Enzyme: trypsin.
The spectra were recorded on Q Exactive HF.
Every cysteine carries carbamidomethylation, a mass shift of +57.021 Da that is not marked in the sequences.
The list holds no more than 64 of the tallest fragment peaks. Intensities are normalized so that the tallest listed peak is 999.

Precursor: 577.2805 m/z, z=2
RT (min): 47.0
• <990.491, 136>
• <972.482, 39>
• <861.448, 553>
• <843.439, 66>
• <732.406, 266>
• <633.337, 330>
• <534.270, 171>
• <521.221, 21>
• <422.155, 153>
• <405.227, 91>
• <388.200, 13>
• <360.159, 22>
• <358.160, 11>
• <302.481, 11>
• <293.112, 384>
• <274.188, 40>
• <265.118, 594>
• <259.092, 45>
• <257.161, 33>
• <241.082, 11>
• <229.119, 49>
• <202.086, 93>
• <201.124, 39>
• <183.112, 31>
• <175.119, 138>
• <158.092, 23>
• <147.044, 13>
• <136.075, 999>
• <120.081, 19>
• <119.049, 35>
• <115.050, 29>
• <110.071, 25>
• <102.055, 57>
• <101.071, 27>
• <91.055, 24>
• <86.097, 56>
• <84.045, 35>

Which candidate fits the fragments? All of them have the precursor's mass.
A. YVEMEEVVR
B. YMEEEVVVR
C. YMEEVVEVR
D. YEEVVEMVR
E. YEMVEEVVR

Answer: D
Matched b and y ions per candidate: 3 for A, 3 for B, 3 for C, 11 for D and 5 for E.

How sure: very strong, 99%
Ion assignments:
m/z 175.12: y1
m/z 274.19: y2
m/z 405.23: y3
m/z 534.27: y4
m/z 633.34: y5
m/z 732.41: y6
m/z 861.45: y7
m/z 990.49: y8
m/z 293.11: b2
m/z 422.16: b3
m/z 521.22: b4
m/z 158.09: y1-NH3
m/z 257.16: y2-NH3
m/z 388.20: y3-NH3
m/z 843.44: y7-H2O
m/z 972.48: y8-H2O
m/z 265.12: a2
m/z 201.12: internal-EV-CO
m/z 229.12: internal-EV
m/z 241.08: internal-EE-H2O
m/z 259.09: internal-EE
m/z 358.16: internal-EEV
m/z 360.16: internal-VEM
m/z 84.05: imm(E-H2O)
m/z 102.06: imm(E)
m/z 136.08: imm(Y)